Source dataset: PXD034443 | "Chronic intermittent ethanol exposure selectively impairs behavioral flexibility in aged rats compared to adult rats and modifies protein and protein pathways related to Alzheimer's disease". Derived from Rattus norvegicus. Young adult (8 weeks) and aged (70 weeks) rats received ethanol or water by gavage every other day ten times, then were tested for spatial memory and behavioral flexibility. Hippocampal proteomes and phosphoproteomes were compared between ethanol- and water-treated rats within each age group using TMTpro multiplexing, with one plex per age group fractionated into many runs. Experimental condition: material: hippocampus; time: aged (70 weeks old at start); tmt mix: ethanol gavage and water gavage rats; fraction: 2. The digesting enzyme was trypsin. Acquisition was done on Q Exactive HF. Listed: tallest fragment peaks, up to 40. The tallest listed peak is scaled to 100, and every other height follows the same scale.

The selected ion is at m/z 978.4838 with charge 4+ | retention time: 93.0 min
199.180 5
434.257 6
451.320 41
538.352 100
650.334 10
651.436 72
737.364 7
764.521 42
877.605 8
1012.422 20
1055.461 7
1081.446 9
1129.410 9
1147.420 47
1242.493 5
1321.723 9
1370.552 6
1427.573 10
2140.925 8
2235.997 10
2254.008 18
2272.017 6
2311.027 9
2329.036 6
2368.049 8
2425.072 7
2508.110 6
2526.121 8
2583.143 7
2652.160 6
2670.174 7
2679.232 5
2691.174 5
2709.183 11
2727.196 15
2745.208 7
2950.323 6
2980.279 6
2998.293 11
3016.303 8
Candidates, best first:
* [+304.2071]-EAESC[+47.9847]DC[+57.0215]LQGFQLTHSLGGGTGSGMGTLLISK[+304.2071]: 0.35
Ion assignments: 434.257 = b1, 451.320 = y1, 538.352 = y2, 651.436 = y3, 764.521 = y4, 877.605 = y5, 1129.410 = b7-H2O, 1147.420 = b7, 1242.493 = b8-H2O, 1370.552 = b9-H2O, 1427.573 = b10-H2O, 2140.925 = b16-H2O, 2254.008 = b17-H2O, 2272.017 = b17, 2311.027 = b18-H2O, 2329.036 = b18, 2368.049 = b19-H2O, 2425.072 = b20-H2O, 2526.121 = b21-H2O, 2583.143 = b22-H2O, 2670.174 = b23-H2O, 2727.196 = b24-H2O, 2745.208 = b24, 3016.303 = b27-H2O